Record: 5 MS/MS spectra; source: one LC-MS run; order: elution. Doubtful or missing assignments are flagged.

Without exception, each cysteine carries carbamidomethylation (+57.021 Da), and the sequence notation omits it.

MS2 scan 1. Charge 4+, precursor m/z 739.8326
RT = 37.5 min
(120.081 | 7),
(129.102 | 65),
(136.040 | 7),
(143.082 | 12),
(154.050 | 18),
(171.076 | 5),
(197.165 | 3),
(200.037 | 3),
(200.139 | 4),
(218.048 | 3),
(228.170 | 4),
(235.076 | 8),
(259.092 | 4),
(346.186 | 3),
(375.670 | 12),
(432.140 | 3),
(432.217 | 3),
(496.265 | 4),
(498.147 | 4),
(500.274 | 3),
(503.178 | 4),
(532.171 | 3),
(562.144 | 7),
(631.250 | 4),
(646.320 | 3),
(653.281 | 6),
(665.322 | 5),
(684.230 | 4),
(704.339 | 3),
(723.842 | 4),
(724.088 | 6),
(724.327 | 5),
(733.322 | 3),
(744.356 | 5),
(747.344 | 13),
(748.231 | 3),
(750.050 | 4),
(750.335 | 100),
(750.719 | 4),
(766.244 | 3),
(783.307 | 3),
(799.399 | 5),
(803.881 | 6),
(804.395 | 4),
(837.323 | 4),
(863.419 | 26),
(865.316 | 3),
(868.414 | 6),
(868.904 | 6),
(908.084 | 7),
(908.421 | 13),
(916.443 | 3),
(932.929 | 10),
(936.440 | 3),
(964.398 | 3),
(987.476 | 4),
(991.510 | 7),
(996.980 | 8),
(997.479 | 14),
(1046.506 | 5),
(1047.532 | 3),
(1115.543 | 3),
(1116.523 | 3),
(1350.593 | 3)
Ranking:
#1 SM[+15.9949]DDD[-18.0106]FGVVKEEISDDNAKLPCFNGR [long shot, 30%]
#2 SM[+15.9949]D[-18.0106]DDFGVVKEEISDDNAKLPCFNGR [long shot, 30%]
#3 SM[+15.9949]DD[-18.0106]DFGVVKEEISDDNAKLPCFNGR [long shot, 30%]
These differ only in where the modification sits.
Species: Homo sapiens | Neutral mass: 2955.301 Da
Marked peaks (top candidate):
y6: 750.335
y7: 863.419
y17(2+) iso1: 997.479
y24(3+) iso1: 908.421
y13(2+): 747.344
y6(2+): 375.670
y16(2+): 932.929
y17(2+): 996.980
b2: 235.076
y8: 991.510
b5: 562.144
immonium F: 120.081
y24(3+): 908.084
y5: 653.281
y14(2+): 803.881
y15(2+): 868.414
b2-64: 171.076
y18(2+): 1046.506
int(AK): 200.139
y20(3+): 750.050
b5-64: 498.147
int(VK): 228.170
y8(2+): 496.265
int(EE): 259.092
b7: 766.244
y11(2+): 646.320
b8: 865.316
y6-17: 733.322
y7(2+): 432.217
b7-18: 748.231
y20-18(2+): 1115.543
int(KEEI): 500.274
y3: 346.186

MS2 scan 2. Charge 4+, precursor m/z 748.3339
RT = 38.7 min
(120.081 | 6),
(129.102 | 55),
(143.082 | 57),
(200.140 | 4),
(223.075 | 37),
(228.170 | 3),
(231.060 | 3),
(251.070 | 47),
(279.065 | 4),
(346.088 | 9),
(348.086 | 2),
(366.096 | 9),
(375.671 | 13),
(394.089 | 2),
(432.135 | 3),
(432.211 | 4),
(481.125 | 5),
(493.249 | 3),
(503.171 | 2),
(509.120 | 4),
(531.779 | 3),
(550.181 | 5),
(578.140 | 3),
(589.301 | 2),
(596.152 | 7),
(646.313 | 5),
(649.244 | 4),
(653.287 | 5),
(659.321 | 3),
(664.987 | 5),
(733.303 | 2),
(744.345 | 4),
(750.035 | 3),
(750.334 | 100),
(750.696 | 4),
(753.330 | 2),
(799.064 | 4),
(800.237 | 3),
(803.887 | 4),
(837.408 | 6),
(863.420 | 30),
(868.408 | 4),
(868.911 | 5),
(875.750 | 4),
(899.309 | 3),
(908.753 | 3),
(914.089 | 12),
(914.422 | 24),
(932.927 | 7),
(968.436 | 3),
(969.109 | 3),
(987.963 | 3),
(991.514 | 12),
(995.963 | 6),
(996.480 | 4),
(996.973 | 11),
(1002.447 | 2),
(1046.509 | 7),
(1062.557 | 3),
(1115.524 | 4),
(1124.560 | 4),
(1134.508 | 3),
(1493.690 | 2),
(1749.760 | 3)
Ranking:
#1 SM[+31.9898]DDDFGVVKEEISDDNAKLPCFNGR [very likely, 85%]
Bond coverage: 20 of 25 | Species: Homo sapiens | Neutral mass: 2989.306 Da
Marked peaks:
y6: 750.334
b2: 251.070
a2: 223.075
y7: 863.420
y24(3+) iso1: 914.422
y6(2+): 375.671
y8: 991.514
y24(3+): 914.089
y17(2+): 996.973
int(DDD): 346.088
b3: 366.096
y16(2+): 932.927
y18(2+): 1046.509
b5: 596.152
immonium F: 120.081
y22(3+): 837.408
y5: 653.287
y11(2+): 646.313
b4: 481.125
y15(2+) iso1: 868.911
y17(3+): 664.987
int(AK): 200.140
int(M[+31.9898]D): 279.065
y14(2+): 803.887
y23(3+): 875.750
y21(3+): 799.064
y15(2+): 868.408
int(M[+31.9898]DDD): 509.120
y7(2+): 432.211
y20(2+): 1124.560
int(VK): 228.170
b8: 899.309
y20(3+): 750.035
y17-18(2+): 987.963
b5-18: 578.140
y9(2+): 531.779
b7: 800.237
y4: 493.249
int(SDDN): 432.135
int(DD): 231.060
y9: 1062.557
y25(3+): 968.436
int(M[+31.9898]DD): 394.089
y13: 1493.690
y6-17: 733.303
b3-18: 348.086

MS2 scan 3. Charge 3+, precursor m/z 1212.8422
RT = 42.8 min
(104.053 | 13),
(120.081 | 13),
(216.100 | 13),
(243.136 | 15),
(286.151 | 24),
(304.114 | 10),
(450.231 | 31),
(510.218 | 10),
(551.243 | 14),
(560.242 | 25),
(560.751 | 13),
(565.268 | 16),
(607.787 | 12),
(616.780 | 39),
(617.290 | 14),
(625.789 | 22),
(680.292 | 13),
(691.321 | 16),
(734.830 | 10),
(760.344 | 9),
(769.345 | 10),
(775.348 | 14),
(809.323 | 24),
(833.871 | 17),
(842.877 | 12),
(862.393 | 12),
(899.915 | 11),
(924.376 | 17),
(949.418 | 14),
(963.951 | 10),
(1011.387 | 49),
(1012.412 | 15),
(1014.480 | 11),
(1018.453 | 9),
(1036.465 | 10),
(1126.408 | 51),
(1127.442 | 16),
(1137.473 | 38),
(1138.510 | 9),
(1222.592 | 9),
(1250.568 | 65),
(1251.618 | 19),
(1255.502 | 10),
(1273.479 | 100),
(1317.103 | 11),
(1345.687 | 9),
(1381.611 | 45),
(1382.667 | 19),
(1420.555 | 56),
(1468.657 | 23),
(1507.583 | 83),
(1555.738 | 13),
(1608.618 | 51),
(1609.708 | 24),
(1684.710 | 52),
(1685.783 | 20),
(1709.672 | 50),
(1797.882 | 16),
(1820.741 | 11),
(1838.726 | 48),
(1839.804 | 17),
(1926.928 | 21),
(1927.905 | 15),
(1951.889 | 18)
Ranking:
#1 REPGGYDSSSTLMSSELETTSFFDSDEDDSTSR picked at isotope +1 [near certain, 99%]
Bond coverage: 20 of 32 | Species: Homo sapiens | Neutral mass: 3635.505 Da (M+1 peak)
Marked peaks:
y11: 1273.479
y13: 1507.583
b12: 1250.568
y12: 1420.555
b16: 1684.710
y10: 1126.408
y14: 1608.618
y15: 1709.672
y9: 1011.387
y16: 1838.726
b13: 1381.611
b12-18(2+): 616.780
b11: 1137.473
y4: 450.231
b11-18(2+): 560.242
b2: 286.151
y7: 809.323
b14: 1468.657
b12(2+): 625.789
y5: 565.268
int(EL): 243.136
b7: 775.348
b9: 949.418
immonium M: 104.053
immonium F: 120.081
y6: 680.292
y16-18: 1820.741
int(SSE): 304.114
b15-18(2+): 769.345
b14(2+): 734.830

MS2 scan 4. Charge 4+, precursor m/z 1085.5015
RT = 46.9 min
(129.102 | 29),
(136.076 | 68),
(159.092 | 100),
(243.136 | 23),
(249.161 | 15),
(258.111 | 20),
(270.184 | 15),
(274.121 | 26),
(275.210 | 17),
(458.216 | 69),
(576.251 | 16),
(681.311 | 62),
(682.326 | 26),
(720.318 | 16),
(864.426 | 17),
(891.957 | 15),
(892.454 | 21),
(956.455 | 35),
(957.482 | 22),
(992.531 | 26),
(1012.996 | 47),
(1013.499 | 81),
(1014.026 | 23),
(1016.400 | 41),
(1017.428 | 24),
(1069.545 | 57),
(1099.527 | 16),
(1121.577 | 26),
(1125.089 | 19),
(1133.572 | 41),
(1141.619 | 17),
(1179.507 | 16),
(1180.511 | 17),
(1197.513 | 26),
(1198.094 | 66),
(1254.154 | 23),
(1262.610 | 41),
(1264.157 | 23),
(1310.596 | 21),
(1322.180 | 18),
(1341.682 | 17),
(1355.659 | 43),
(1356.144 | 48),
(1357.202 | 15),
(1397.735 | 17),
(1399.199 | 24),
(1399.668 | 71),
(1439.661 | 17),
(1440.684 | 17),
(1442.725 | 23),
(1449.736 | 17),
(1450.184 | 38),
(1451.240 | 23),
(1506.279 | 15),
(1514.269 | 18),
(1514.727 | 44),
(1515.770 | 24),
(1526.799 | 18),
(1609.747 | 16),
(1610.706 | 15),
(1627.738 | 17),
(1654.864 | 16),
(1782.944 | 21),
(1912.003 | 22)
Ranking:
#1 DWRPGS[+79.9663]PGTYLETSWEEQLLEQQEYLEKEMEEAKK picked at isotope +2 [very likely, 90%]
Bond coverage: 10 of 34 | Species: Homo sapiens | Neutral mass: 4337.977 Da (M+2 peak)
Marked peaks:
immonium W: 159.092
y16(2+) iso1: 1013.499
b3: 458.216
immonium Y: 136.076
y19(2+): 1198.094
b6-98: 681.311
y17(2+): 1069.545
y16(2+): 1012.996
y21(2+): 1355.659
y18(2+): 1133.572
y20(2+): 1262.610
b9-18: 1016.400
y15(2+): 956.455
y1-18: 129.102
a2: 274.121
y7: 864.426
y23-18(2+): 1440.684
y2: 275.210

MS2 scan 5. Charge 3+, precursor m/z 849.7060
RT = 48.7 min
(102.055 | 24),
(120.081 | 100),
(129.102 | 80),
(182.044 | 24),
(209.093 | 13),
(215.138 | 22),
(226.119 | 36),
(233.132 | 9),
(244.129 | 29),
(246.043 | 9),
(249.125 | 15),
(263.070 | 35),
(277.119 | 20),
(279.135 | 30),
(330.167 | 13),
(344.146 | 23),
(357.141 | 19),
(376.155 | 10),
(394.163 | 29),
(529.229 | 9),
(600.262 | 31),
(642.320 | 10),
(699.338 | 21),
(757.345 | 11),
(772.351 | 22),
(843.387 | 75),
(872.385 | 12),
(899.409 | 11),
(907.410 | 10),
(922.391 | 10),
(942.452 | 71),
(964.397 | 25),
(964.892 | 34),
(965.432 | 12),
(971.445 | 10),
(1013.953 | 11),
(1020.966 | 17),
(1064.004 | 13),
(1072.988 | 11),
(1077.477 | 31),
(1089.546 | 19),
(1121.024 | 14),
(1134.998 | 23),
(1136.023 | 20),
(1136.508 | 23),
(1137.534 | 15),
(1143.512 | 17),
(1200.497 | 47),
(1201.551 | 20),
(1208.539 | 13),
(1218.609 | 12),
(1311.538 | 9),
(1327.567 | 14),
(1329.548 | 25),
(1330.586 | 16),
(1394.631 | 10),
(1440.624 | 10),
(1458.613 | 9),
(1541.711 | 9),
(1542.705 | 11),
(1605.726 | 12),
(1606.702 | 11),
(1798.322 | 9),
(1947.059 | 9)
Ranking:
#1 DKPSGDTAAVFEEGGDVDDLLDM[+15.9949]I with a sodium ion in place of a proton (+21.982 Da) (unlocalised) [very likely, 90%]
Species: Homo sapiens | Neutral mass: 2546.096 Da
Marked peaks:
immonium F: 120.081
b9: 843.387
b10: 942.452
y11: 1200.497
b2-18: 226.119
int(DM[+15.9949]): 263.070
b19(2+) iso1: 964.892
b6: 600.262
b21(2+): 1077.477
y2: 279.135
y3: 394.163
b2: 244.129
b19(2+): 964.397
y12: 1329.548
immonium E: 102.055
y11-64: 1136.508
b22(2+): 1134.998
y2-64: 215.138
b8: 772.351
int(FE): 277.119
b12-17: 1201.551
int(PSGD): 357.141
b13-17: 1330.586
int(FE-28): 249.125
y3-64: 330.167
y7: 872.385
y6: 757.345
y3-18: 376.155
y8: 971.445
y12-18: 1311.538
int(PSGDTA): 529.229
y13: 1458.613

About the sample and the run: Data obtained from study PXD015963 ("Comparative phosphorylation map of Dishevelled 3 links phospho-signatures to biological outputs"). The material is from Homo sapiens. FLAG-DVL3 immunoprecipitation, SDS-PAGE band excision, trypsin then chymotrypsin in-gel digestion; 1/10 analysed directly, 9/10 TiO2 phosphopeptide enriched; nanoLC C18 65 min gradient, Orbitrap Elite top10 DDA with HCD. Recorded for this sample: strain: HEK293T; material: cells, anti-FLAG immunoprecipitate (DVL3 gel band); genotype: FLAG-DVL3 overexpression; treatment: Aurora A co-expression; extract: TiO2 phosphopeptide enrichment. The protease here was trypsin. Fragmentation was carried out by HCD, with LTQ Orbitrap Elite as the instrument.